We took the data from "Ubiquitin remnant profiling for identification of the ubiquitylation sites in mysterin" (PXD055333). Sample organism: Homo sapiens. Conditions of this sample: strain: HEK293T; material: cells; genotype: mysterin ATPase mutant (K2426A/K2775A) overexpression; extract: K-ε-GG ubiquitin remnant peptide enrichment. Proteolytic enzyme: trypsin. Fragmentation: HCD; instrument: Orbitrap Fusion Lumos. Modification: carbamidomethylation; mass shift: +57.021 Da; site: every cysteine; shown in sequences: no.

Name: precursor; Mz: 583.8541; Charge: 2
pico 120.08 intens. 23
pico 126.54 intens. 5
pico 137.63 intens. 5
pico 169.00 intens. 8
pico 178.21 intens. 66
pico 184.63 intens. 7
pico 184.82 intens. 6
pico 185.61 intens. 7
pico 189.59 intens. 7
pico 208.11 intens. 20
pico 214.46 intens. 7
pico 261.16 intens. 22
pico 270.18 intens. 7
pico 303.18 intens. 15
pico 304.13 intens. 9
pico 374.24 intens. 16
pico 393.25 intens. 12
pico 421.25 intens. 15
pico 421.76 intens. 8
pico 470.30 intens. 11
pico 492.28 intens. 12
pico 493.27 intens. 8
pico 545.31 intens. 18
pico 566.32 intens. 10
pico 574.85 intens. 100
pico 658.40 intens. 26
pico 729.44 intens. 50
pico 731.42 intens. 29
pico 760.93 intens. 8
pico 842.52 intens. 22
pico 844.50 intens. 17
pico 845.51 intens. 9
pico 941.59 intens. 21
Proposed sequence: QPVLAIK(gg)GAR (high, 99%)
Modified residues: a diglycine remnant of ubiquitin on K7
Chemical formula: C51H91N17O14
Theoretical neutral mass: 1165.6931 Da
Precursor error: +0.4 ppm
Explained intensity: 51%
Bond coverage: 6 of 9
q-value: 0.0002
Species: Homo sapiens
Peak annotations:
303.18: y3
545.31: y4
658.40: y5
729.44: y6
842.52: y7
421.76: y7^2
941.59: y8
208.11: b2-H2O
421.25: b4-NH3
492.28: b5-NH3
574.85: precursor-H2O^2